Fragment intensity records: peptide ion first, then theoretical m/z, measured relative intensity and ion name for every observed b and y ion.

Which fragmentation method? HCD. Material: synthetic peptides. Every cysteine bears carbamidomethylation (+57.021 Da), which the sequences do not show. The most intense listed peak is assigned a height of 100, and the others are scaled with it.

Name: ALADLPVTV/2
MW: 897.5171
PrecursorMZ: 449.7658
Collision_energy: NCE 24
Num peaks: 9
118.086 49 y1
185.128 31 b2
219.134 100 y2
371.193 21 b4
415.255 40 y4
484.277 34 b5
581.329 23 b6
680.398 33 b7
781.445 19 b8

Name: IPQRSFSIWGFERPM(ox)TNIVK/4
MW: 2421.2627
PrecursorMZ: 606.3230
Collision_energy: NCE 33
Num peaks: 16
147.113 45 y1
211.144 10 b2
246.181 18 y2
408.722 16 b7^2+
487.776 9 y8^2+
552.298 9 y9^2+
614.319 7 y15^3+
625.832 14 y10^2+
654.342 59 y11^2+
738.049 14 y18^3+
747.382 50 y12^2+
770.400 100 y19^3+
816.436 45 b7
818.444 9 y7
929.520 19 b8
1032.510 16 b17^2+

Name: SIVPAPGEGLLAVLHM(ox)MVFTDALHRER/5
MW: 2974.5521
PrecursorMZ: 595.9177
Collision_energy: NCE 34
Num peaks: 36
175.119 12 y1
201.123 100 b2
261.152 9 y6^3+
300.192 30 b3
391.225 41 y6^2+
397.245 5 b4
448.738 3 y7^2+
468.282 8 b5
499.262 5 y8^2+
553.601 30 y13^3+
572.797 18 y9^2+
591.296 18 y14^3+
622.331 20 y10^2+
624.319 19 y15^3+
647.998 45 y16^3+
685.692 33 y17^3+
687.851 23 y11^2+
710.406 3 y5
723.387 5 y18^3+
742.394 17 y19^3+
751.398 2 b8
761.369 23 y12^2+
781.443 7 y6
785.408 6 y20^3+
804.416 12 y21^3+
808.420 13 b9
829.898 26 y13^2+
836.767 24 y22^3+
860.446 3 y23^3+
886.440 16 y14^2+
921.504 4 b10
935.974 9 y15^2+
971.493 16 y16^2+
997.517 3 y8
1028.035 9 y17^2+
1113.088 3 y19^2+

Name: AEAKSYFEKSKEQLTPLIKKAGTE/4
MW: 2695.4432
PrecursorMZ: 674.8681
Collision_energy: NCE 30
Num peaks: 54
148.060 17 y1
201.087 34 b2
249.108 7 y2
272.124 6 b3
317.182 3 y6^2+
373.724 8 y7^2+
377.167 1 y4
400.219 5 b4
430.266 2 y8^2+
478.792 100 y9^2+
487.251 6 b5
505.262 18 y5
509.588 1 b13^3+
519.307 3 y14^3+
527.764 1 b9^2+
529.316 10 y10^2+
547.282 5 b14^3+
548.317 9 y15^3+
571.280 3 b10^2+
580.965 16 b15^3+
585.858 2 y11^2+
591.016 9 y16^3+
613.316 17 b16^3+
633.357 32 y6
634.030 2 y17^3+
635.327 11 b11^2+
649.888 4 y12^2+
650.314 5 b6
651.011 6 b17^3+
683.053 5 y18^3+
699.849 5 b12^2+
714.409 15 y13^2+
731.404 2 b19^3+
737.407 6 y19^3+
746.441 29 y7
763.878 6 b13^2+
766.418 29 y20^3+
778.456 5 y14^2+
797.383 6 b7
809.116 9 y21^3+
820.420 8 b14^2+
821.972 15 y15^2+
832.795 23 y22^3+
850.471 4 b23^3+
859.525 10 y8
870.944 27 b15^2+
886.020 3 y16^2+
926.425 8 b8
956.578 58 y9
976.012 6 b17^2+
1032.554 2 b18^2+
1054.520 4 b9
1057.625 5 y10
1149.123 2 y20^2+

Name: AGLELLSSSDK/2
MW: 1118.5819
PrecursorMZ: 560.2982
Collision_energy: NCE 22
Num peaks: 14
129.066 9 b2
147.113 27 y1
242.150 42 b3
371.193 55 b4
436.204 33 y4
484.277 53 b5
496.269 50 y9^2+
523.236 95 y5
524.780 9 y10^2+
597.361 37 b6
636.320 100 y6
749.404 91 y7
878.447 69 y8
1048.552 12 y10

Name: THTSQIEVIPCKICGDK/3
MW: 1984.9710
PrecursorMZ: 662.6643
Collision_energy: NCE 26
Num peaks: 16
147.113 8 y1
239.114 41 b2
399.193 15 b7^2+
448.727 20 b8^2+
489.231 64 y8^2+
545.773 7 y9^2+
555.252 9 b5
592.276 6 y5
668.336 5 b6
797.379 28 b7
823.916 6 y14^2+
874.440 58 y15^2+
896.447 40 b8
977.454 100 y8
1009.531 19 b9
1090.538 7 y9

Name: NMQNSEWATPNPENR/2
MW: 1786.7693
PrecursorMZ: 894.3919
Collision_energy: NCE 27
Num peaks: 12
246.091 5 b2
374.149 10 b3
515.257 29 y4
704.267 8 b6
726.353 100 y6
827.401 57 y7
898.438 50 y8
961.383 6 b8
1084.517 44 y9
1213.560 20 y10
1300.592 28 y11
1414.635 22 y12

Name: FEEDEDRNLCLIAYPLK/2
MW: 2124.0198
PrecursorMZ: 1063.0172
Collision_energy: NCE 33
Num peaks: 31
147.113 21 y1
260.197 13 y2
277.118 6 b2
357.250 100 y3
406.161 1 b3
520.313 27 y4
521.188 1 b4
574.746 2 b9^2+
591.350 15 y5
654.762 19 b10^2+
680.892 6 y11^2+
704.434 6 y6
711.304 20 b11^2+
738.406 2 y12^2+
765.257 1 b6
767.846 5 b12^2+
802.927 7 y13^2+
817.518 2 y7
860.440 3 y14^2+
921.358 3 b7
924.962 5 y15^2+
977.549 3 y8
1035.401 2 b8
1148.485 6 b9
1204.676 1 y10
1308.516 6 b10
1360.777 1 y11
1421.600 13 b11
1534.684 10 b12
1605.721 16 b13
1768.785 16 b14

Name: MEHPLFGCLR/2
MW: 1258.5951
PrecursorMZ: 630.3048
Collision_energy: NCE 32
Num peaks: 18
175.119 5 y1
261.090 2 b2
288.203 1 y2
398.149 38 b3
431.734 9 y7^2+
448.234 1 y3
495.202 1 b4
500.263 21 y8^2+
505.255 6 y4
564.785 1 y9^2+
608.286 1 b5
652.324 11 y5
755.354 1 b6
765.408 9 y6
862.460 100 y7
972.407 1 b8
999.519 5 y8
1128.562 1 y9